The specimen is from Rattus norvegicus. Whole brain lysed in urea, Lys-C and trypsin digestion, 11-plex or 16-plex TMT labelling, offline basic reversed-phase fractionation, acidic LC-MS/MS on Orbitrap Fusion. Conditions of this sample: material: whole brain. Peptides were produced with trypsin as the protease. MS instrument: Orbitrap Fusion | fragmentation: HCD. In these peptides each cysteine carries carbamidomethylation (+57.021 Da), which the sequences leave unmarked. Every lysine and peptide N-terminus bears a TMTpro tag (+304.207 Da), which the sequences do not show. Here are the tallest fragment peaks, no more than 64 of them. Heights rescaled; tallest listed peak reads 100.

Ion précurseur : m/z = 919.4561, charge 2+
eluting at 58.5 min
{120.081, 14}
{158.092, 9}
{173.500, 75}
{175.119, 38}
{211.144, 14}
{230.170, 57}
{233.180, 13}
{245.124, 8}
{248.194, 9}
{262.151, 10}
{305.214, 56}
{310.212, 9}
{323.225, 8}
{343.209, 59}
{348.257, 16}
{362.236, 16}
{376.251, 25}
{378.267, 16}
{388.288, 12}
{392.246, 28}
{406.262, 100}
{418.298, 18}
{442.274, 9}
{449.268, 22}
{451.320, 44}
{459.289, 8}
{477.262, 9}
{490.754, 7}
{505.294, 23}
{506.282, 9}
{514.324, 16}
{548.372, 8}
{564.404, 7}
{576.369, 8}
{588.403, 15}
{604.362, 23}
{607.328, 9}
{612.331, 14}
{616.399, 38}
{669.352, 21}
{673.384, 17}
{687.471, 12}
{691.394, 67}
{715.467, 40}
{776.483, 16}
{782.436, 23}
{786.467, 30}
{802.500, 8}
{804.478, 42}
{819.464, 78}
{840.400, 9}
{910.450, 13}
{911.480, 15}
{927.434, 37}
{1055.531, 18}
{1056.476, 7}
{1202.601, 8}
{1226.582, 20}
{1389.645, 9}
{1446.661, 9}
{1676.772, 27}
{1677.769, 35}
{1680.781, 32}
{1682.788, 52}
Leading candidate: SGYGLESGFCTISR (99%)
Mods: only the fixed ones
Elemental formula: C73[13C]7H125N19[15N]2O26S
Precursor mass error: -1.3 ppm
Share of listed intensity explained: 26%
Bond coverage: 11 of 13
Protein match: Cdc42 effector protein 1 (Cdc42ep1, A1A5P0)
Protein positions: 152-165
Observed mass: 1836.898 Da
Stretches of unproven order: C10-I12
Peak identities:
y1: 175.119
y2: 262.151
y7: 840.400
y8: 927.434
y9: 1056.476
y11: 1226.582
y12: 1389.645
y13: 1446.661
b1: 392.246
b2: 449.268
b3: 612.331
b4: 669.352
b5: 782.436
b6: 911.480
b8: 1055.531
b9: 1202.601
y1-17: 158.092
y2-17: 245.124
prec-18^2: 910.450
imm F: 120.081
whole tag: 305.214